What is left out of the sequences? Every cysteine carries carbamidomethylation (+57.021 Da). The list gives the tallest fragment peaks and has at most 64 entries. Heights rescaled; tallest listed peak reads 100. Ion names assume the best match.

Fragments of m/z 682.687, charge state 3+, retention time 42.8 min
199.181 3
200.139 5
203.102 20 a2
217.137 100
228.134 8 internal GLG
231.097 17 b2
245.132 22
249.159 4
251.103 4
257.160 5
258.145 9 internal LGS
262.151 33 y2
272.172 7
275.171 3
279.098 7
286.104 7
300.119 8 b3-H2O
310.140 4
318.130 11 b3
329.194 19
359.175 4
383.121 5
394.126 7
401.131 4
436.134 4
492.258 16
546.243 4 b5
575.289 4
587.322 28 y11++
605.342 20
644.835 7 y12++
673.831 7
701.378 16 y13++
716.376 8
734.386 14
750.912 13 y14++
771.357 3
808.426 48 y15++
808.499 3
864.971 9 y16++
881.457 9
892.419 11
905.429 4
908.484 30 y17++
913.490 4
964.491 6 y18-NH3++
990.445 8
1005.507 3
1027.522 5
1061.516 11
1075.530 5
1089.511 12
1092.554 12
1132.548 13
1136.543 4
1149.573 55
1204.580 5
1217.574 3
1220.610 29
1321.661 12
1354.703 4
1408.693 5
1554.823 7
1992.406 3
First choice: TESIDVLDGLGSNIRVDSR [good, 90%]
PTMs: none
Molecular formula: C84H144N26O33
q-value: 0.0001
Organism: Chaetomium thermophilum
Measured neutral mass: 2045.039 Da

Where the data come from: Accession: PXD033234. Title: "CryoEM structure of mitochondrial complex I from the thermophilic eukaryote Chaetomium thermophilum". The sample under study is from Thermochaetoides thermophila. Conditions of this sample: material: purified mitochondrial complex I. Digestion: trypsin. The measurements used Orbitrap Fusion Lumos as the mass spectrometer and HCD for fragmentation.